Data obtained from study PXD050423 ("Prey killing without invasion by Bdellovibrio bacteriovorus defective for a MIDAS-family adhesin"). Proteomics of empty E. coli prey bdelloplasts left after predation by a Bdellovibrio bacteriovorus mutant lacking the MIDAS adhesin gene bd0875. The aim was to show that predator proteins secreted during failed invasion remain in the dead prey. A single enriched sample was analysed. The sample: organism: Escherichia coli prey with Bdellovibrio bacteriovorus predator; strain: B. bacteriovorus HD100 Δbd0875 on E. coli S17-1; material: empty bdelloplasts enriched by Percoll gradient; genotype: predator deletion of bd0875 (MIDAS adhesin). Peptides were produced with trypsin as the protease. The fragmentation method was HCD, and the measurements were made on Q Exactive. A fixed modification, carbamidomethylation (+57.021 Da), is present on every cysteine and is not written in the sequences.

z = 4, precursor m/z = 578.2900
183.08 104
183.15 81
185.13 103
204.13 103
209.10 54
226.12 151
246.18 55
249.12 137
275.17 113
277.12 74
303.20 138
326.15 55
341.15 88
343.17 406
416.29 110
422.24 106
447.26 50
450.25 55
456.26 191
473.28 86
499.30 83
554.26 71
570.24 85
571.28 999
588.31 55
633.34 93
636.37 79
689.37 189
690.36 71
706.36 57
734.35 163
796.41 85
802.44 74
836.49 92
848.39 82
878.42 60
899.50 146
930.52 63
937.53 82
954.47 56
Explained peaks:
- 246.18: y(2)
- 303.20: y(3)
- 416.29: y(4)
- 836.49: y(8)
- 937.53: y(9)
- 343.17: b(3)
- 456.26: b(4)
- 571.28: b(5)
- 734.35: b(6)
- 848.39: b(7)
- 326.15: b(3)-NH3
- 554.26: b(5)-NH3
- 706.36: a(6)
- 209.10: internal AH
Call: RADIDYNTSEAHTTYGVIGVK, probability 99%
PTMs: none | Elemental formula: C100H156N28O35 | Monoisotopic mass: 2309.1288 Da | Precursor error: +0.9 ppm | Share of listed intensity explained: 52% | Bonds covered: 10 of 20 | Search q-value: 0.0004 | Measured neutral mass: 2309.131 Da | Peptide ends: one end was not made by the enzyme